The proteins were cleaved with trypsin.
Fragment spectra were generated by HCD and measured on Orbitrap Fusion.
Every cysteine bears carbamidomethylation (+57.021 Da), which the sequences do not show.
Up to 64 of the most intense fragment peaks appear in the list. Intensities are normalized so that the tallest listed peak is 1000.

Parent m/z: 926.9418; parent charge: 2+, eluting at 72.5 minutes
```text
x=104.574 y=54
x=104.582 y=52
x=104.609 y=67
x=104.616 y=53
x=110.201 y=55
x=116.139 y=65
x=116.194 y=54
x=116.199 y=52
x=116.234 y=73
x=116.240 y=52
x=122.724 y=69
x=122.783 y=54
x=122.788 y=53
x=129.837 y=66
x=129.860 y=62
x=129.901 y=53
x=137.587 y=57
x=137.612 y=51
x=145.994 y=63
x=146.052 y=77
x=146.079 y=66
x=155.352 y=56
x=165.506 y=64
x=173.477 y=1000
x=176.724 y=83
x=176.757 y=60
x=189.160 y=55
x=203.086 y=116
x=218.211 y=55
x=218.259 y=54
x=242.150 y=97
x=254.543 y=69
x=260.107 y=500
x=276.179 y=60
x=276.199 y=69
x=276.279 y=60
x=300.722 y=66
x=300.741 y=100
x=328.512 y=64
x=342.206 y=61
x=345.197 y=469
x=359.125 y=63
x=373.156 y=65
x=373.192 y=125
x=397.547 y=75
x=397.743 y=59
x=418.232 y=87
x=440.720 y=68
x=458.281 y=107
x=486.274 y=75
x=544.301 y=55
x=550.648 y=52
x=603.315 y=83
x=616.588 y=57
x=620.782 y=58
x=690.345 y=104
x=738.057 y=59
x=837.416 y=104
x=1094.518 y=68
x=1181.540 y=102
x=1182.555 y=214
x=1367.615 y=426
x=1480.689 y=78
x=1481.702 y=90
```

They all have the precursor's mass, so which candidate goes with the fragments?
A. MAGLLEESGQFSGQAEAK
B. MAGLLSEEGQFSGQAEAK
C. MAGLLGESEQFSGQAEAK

Choice C (MAGLLGESEQFSGQAEAK).

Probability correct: 0.99
Interpreted peaks: y4 = 418.232, y6 = 603.315, y7 = 690.345, y8 = 837.416, y10 = 1094.518, y11 = 1181.540, y13 = 1367.615, y14 = 1480.689, b2 = 203.086, b3 = 260.107, b4 = 373.192, b5 = 486.274, a4 = 345.197, a5 = 458.281, AGL internal = 242.150, y14 M+1 = 1481.702